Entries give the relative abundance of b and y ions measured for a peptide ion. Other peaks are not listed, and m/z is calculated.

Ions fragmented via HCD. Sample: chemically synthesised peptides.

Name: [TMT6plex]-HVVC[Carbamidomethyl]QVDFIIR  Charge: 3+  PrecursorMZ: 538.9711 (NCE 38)
175.119, 270 "y1"
184.118, 50 "b1 2+"
233.652, 100 "b2 2+"
283.187, 130 "b3 2+"
288.203, 130 "y2"
363.202, 180 "b4 2+"
367.229, 940 "b1"
381.729, 80 "y6 2+"
401.287, 130 "y3"
427.231, 100 "b5 2+"
466.298, 1000 "b2"
525.774, 20 "y8 2+"
534.279, 40 "b7 2+"
548.355, 550 "y4"
565.366, 730 "b3"
663.382, 700 "y5"
725.397, 160 "b4"
762.451, 350 "y6"
853.455, 80 "b5"
890.509, 170 "y7"
1050.540, 140 "y8"

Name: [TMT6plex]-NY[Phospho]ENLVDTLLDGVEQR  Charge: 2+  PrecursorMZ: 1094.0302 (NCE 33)
175.119, 180 "y1"
303.178, 310 "y2"
344.213, 120 "b1"
432.220, 70 "y3"
587.243, 80 "b2"
588.310, 1000 "y5"
703.337, 100 "y6"
716.285, 130 "b3"
816.421, 100 "y7"
830.328, 100 "b4"
929.505, 60 "y8"
943.412, 140 "b5"
1030.553, 340 "y9"
1042.481, 200 "b6"
1145.580, 140 "y10"
1157.508, 350 "b7"
1244.648, 90 "y11"
1258.555, 50 "b8"
1357.732, 40 "y12"
1371.640, 40 "b9"
1471.775, 80 "y13"
1484.724, 50 "b10"
1599.750, 260 "b11"

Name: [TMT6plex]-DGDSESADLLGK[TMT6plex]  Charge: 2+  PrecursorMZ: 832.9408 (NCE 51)
345.197, 520 "b1"
376.276, 140 "y1"
402.219, 160 "b2"
433.297, 240 "y2"
517.246, 1000 "b3"
546.381, 80 "y3"
604.278, 200 "b4"
659.465, 30 "y4"
733.320, 260 "b5"
820.352, 150 "b6"
891.389, 50 "b7"
1006.416, 270 "b8"

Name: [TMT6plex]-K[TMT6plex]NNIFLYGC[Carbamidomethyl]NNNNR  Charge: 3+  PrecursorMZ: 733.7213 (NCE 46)
175.119, 320 "y1"
289.162, 70 "y2"
294.218, 60 "b1 2+"
351.239, 190 "b2 2+"
403.205, 50 "y3"
408.261, 1000 "b3 2+"
464.803, 340 "b4 2+"
517.248, 50 "y4"
538.337, 270 "b5 2+"
587.428, 70 "b1"
594.879, 100 "b6 2+"
631.291, 60 "y5"
676.411, 20 "b7 2+"
701.471, 40 "b2"
791.321, 40 "y6"
815.514, 190 "b3"
848.343, 170 "y7"
928.598, 40 "b4"
1011.406, 160 "y8"
1075.666, 40 "b5"
1124.490, 90 "y9"
1271.559, 90 "y10"

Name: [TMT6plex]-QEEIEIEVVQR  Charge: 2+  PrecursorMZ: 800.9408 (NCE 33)
175.119, 790 "y1"
303.178, 263 "y2"
402.246, 105 "y3"
501.314, 421 "y4"
630.357, 105 "y5"
729.398, 316 "b4"
743.441, 263 "y6"
858.441, 737 "b5"
872.484, 211 "y7"
971.525, 421 "b6"
1100.567, 1000 "b7"
1199.636, 526 "b8"
1298.704, 263 "b9"

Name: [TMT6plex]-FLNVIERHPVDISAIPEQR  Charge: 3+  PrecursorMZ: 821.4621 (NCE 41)
175.119, 740 "y1"
303.178, 1000 "y2"
377.239, 850 "b1"
490.323, 240 "b2"
529.273, 330 "y4"
551.335, 260 "b7 2+"
604.366, 720 "b3"
642.357, 90 "y5"
703.434, 490 "b4"
713.394, 100 "y6"
759.413, 150 "y13 2+"
775.438, 770 "b11 2+"
800.426, 170 "y7"
816.518, 230 "b5"
831.980, 100 "b12 2+"
875.496, 180 "b13 2+"
911.015, 130 "b14 2+"
913.510, 820 "y8"
945.561, 220 "b6"
1028.537, 180 "y9"
1224.658, 320 "y11"

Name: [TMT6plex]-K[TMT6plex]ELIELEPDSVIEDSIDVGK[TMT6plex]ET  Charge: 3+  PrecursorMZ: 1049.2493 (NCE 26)
471.823, 42 "b4 2+"
536.344, 83 "b5 2+"
592.886, 167 "b6 2+"
606.366, 83 "y3"
657.408, 1000 "b7 2+"
663.387, 417 "y4"
705.934, 42 "b8 2+"
762.456, 208 "y5"
763.448, 375 "b9 2+"
806.964, 250 "b10 2+"
856.498, 583 "b11 2+"
877.483, 417 "y6"
913.040, 458 "b12 2+"
916.970, 250 "y15 2+"
977.561, 333 "b13 2+"
990.567, 125 "y7"
1035.075, 292 "b14 2+"
1077.599, 167 "y8"
1078.591, 250 "b15 2+"
1135.133, 125 "b16 2+"
1184.766, 42 "b6"
1192.626, 417 "y9"
1242.180, 208 "b18 2+"
1313.808, 250 "b7"
1321.668, 250 "y10"
1434.753, 167 "y11"

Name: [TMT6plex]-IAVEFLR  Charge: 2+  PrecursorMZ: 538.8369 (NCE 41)
175.119, 810 "y1"
288.203, 60 "y2"
343.254, 280 "b1"
414.291, 400 "b2"
435.271, 280 "y3"
513.360, 410 "b3"
564.314, 50 "y4"
642.402, 1000 "b4"
663.382, 80 "y5"
734.420, 310 "y6"
789.471, 300 "b5"

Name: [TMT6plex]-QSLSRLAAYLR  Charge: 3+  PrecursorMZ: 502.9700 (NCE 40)
175.119, 1000 "y1"
288.203, 40 "y2"
358.229, 120 "b1"
401.243, 90 "b5 2+"
445.261, 210 "b2"
451.266, 80 "y3"
457.785, 30 "b6 2+"
475.283, 30 "y8 2+"
493.303, 130 "b7 2+"
522.303, 170 "y4"
528.822, 230 "b8 2+"
531.825, 10 "y9 2+"
558.345, 140 "b3"
575.341, 60 "y10 2+"
593.341, 280 "y5"
610.353, 170 "b9 2+"
645.377, 80 "b4"
666.896, 70 "b10 2+"
706.425, 210 "y6"
1056.636, 30 "b8"
1149.674, 30 "y10"
1219.700, 20 "b9"

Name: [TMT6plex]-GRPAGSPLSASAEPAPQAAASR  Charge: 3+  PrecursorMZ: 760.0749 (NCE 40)
175.119, 120 "y1"
262.151, 20 "y2"
287.192, 10 "b1"
333.188, 40 "y3"
334.706, 20 "b5 2+"
350.690, 240 "y7 2+"
378.222, 50 "b6 2+"
386.209, 20 "y8 2+"
404.225, 60 "y4"
426.748, 90 "b7 2+"
443.293, 40 "b2"
475.262, 170 "y5"
483.290, 160 "b8 2+"
526.806, 380 "b9 2+"
562.325, 290 "b10 2+"
603.321, 90 "y6"
605.841, 470 "b11 2+"
611.383, 10 "b4"
641.359, 190 "b12 2+"
668.404, 10 "b5"
700.374, 470 "y7"
705.881, 230 "b13 2+"
755.436, 50 "b6"
771.411, 140 "y8"
789.925, 40 "b15 2+"
838.452, 10 "b16 2+"
868.464, 1000 "y9"
965.573, 40 "b8"
997.506, 130 "y10"
1052.605, 60 "b9"
1068.543, 120 "y11"
1123.642, 30 "b10"
1155.575, 120 "y12"
1210.674, 30 "b11"
1226.612, 80 "y13"
1281.711, 40 "b12"
1313.644, 70 "y14"
1410.754, 80 "b13"
1523.781, 10 "y16"

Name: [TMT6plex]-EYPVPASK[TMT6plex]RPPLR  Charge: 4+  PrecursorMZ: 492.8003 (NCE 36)
175.119, 300 "y1"
359.213, 170 "b1"
385.256, 20 "y3"
417.601, 130 "y9 3+"
482.309, 170 "y4"
482.975, 90 "y11 3+"
496.298, 90 "b9 3+"
522.276, 1000 "b2"
537.330, 130 "y12 3+"
541.853, 10 "y7 2+"
560.999, 20 "b11 3+"
577.372, 40 "y8 2+"
598.694, 120 "b12 3+"
619.329, 50 "b3"
625.898, 610 "y9 2+"
665.892, 10 "b8 2+"
675.433, 40 "y10 2+"
718.397, 120 "b4"
723.959, 160 "y11 2+"
743.943, 10 "b9 2+"
805.491, 60 "y12 2+"

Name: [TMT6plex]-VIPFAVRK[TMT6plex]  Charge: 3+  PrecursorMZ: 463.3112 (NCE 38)
266.692, 30 "y2 2+"
316.226, 30 "y3 2+"
351.745, 50 "y4 2+"
376.276, 430 "y1"
442.323, 1000 "b2"
473.805, 480 "y6 2+"
506.829, 60 "b7 2+"
532.377, 20 "y2"
539.375, 20 "b3"
686.444, 280 "b4"
702.482, 20 "y4"
757.481, 170 "b5"
856.549, 30 "b6"
946.604, 210 "y6"

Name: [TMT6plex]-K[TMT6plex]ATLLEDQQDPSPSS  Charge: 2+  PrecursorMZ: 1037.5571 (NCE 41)
193.082, 180 "y2"
290.135, 1000 "y3"
377.167, 130 "y4"
474.219, 50 "y5"
587.428, 500 "b1"
615.379, 680 "b7 2+"
658.465, 230 "b2"
679.408, 100 "b8 2+"
743.438, 20 "b9 2+"
759.513, 370 "b3"
800.951, 90 "b10 2+"
872.597, 290 "b4"
985.681, 140 "b5"
1114.724, 100 "b6"
1229.751, 240 "b7"
1357.809, 30 "b8"
1485.868, 10 "b9"
1600.895, 20 "b10"